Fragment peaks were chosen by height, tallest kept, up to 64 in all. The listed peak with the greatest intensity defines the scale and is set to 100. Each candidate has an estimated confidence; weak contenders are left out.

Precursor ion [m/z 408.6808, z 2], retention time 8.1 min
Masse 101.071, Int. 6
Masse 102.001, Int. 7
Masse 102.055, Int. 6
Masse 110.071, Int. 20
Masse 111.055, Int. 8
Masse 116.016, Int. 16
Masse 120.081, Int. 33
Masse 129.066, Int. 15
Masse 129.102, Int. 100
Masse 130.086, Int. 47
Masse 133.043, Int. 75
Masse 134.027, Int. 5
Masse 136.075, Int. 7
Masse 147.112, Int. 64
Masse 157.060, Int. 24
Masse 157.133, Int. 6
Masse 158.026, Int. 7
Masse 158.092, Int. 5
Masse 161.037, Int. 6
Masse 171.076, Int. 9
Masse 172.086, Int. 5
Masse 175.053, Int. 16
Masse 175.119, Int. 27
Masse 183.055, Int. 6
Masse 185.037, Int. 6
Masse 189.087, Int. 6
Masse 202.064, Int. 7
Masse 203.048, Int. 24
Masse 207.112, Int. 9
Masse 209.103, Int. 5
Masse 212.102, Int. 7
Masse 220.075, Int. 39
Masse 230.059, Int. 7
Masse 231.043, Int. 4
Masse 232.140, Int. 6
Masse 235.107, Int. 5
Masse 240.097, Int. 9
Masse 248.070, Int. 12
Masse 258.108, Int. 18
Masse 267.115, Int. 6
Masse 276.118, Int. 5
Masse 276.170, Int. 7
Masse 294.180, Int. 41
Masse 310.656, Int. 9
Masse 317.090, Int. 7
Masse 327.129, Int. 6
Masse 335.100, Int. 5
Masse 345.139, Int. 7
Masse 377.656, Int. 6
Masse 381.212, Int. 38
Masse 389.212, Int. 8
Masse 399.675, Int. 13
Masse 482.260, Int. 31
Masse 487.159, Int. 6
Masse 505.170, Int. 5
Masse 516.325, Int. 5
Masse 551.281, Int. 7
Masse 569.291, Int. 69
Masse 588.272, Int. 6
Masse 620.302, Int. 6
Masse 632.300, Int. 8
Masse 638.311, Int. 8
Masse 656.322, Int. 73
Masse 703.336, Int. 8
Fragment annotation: y1-H2O+ at 129.102, a1+ at 133.043, y6+ at 656.322, y5+ at 569.291, y1+ at 147.112, y1-NH3+ at 130.086, y2+ at 294.180, a2+ at 220.075, y3+ at 381.212, imm F at 120.081, y4+ at 482.260, SST-H2O internal at 258.108, precursor-H2O++ at 399.675, b2+ at 248.070, SF-CO internal at 207.112, ST-H2O internal at 171.076, y6-H2O+ at 638.311, y5-H2O+ at 551.281, b3-H2O+ at 317.090, y2-H2O+ at 276.170, b2-H2O+ at 230.059, ST internal at 189.087, SST internal at 276.118, b3+ at 335.100, b5-H2O+ at 505.170, SF internal at 235.107
Peptide call: C(+57.02)SSTSFK
Confidence in the match: 99%
Modifications: carbamidomethylation on C1; Calculated mass: 815.3484 Da; Precursor error: -1.6 ppm; Backbone bonds with an ion: 6 of 6; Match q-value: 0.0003; Taxon: Homo sapiens; Neutral mass: 815.347 Da

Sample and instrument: Source organism: Homo sapiens. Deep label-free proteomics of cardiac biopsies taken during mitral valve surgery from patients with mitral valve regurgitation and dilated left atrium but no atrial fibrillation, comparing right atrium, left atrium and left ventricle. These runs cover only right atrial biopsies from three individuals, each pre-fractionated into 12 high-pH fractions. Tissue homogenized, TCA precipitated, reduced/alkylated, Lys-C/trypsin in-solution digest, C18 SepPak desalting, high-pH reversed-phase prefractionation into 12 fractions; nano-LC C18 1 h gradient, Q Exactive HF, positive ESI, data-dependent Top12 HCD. Experimental condition: material: right atrium biopsy; clinical group: mitral valve regurgitation; fraction: 12. Peptides were generated by digestion with trypsin. Precursors were fragmented using HCD.